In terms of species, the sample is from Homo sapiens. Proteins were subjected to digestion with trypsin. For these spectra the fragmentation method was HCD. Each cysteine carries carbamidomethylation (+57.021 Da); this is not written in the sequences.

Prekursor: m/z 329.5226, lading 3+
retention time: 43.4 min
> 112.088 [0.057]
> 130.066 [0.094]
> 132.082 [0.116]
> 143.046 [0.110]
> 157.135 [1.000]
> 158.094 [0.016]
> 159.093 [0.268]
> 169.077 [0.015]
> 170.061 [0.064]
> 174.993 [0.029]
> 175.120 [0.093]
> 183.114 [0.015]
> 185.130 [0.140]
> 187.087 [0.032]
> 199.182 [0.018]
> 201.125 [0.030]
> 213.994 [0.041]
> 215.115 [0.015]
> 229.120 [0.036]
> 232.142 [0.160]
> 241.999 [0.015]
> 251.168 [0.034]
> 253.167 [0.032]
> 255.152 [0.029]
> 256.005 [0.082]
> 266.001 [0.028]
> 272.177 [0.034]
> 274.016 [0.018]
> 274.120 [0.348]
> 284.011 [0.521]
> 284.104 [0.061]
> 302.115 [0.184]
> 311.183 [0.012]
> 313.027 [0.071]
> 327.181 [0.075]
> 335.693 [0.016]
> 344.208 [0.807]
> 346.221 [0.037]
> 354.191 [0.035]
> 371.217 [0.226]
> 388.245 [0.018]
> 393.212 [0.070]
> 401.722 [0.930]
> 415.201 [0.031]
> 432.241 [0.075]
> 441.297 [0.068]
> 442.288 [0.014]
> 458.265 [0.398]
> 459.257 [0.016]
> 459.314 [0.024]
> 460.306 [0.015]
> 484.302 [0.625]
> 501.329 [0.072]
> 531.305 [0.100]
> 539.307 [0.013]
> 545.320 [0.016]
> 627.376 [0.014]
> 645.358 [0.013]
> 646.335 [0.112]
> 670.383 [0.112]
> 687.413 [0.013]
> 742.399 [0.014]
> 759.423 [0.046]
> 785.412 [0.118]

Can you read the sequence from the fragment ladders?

From precursor m/z 329.5226 and charge 3+, the neutral mass comes to 985.546 Da.

The y ions, taken from the C-terminus, build up from water plus a proton (19.018):
y1 175.120: +156.102 = R
y2 232.142: +57.022 = G
y3 388.245: +156.103 = R
y4 501.329: +113.084 = L/I
y5 687.413: +186.084 = W
From the last y ion to the intact peptide (MH+): 299.14 = residues left unassigned

So far the sequence reads (299.14 Da)WLRGR, with masses in place of the unread parts. Any L could be I.

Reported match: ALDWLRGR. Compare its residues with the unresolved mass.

ALD accounts for the 299.14 gap (calc. 299.148).
Total: 985.546 Da calculated, 985.546 Da from the precursor.

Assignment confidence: 0.99
Fragment annotation: immonium R-NH3 = 112.088, a2 = 157.135, y1-NH3 = 158.094, immonium W = 159.093, y1 = 175.120, b2 = 185.130, internal LD-CO = 201.125, y2-NH3 = 215.115, internal LD = 229.120, y2 = 232.142, y4++ = 251.168, internal DW-CO = 274.120, internal DW = 302.115, y5-NH3++ = 335.693, y5++ = 344.208, y3-NH3 = 371.217, y3 = 388.245, y6-NH3++ = 393.212, y6++ = 401.722, internal LDW = 415.201, y7++ = 458.265, y4-NH3 = 484.302, y4 = 501.329, y5-NH3 = 670.383, y5 = 687.413, y6-NH3 = 785.412